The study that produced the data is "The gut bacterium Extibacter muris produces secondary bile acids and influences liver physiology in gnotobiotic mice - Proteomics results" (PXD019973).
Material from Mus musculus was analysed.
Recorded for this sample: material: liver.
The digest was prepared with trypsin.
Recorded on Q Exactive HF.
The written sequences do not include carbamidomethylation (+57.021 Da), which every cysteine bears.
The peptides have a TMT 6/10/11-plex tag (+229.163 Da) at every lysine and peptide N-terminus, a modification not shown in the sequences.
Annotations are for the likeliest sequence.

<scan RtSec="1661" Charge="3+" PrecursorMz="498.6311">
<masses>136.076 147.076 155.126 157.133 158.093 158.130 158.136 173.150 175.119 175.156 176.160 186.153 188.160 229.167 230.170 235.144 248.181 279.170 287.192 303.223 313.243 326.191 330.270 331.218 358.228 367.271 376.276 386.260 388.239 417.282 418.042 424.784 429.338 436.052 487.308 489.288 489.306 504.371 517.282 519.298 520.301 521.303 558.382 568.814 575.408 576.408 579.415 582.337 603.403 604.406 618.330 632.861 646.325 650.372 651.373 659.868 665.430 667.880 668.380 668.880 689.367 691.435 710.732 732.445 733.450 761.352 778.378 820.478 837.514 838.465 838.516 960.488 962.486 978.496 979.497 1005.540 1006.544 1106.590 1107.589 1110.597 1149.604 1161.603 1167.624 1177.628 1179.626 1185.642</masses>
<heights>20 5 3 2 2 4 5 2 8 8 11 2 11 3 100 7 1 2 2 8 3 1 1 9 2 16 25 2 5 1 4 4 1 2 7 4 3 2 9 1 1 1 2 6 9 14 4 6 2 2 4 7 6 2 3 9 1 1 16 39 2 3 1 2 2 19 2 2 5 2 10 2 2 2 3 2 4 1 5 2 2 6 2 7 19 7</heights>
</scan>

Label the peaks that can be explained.
ion	m/z
y1+ +K	376.28
y2++ +K	367.27
y3++ +D	424.78
y4++ +E	489.31
y6++ +GE	582.34
b1+ +T	331.22
b2+ +G	388.24
b3+ +E	517.28
b4+ +E	646.33
b5+ +D	761.35
a1+	303.22
a3+	489.29
a4+	618.33
tag ion	230.17

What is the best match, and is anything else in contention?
{"TGEEDKK": "almost certain, 99%"}

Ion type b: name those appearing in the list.
b1, b2, b3, b4 and b5.

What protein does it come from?
Small acidic protein (Smap, Q9R0P4), residues 69 to 75 (shared; other genes: 1).

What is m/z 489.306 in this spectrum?
m/z 489.306 represents y4++, namely the last 4 residues (EDKK), charge 2+.

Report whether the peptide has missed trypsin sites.
The missed-cleavage count is 1, with no cut after K6.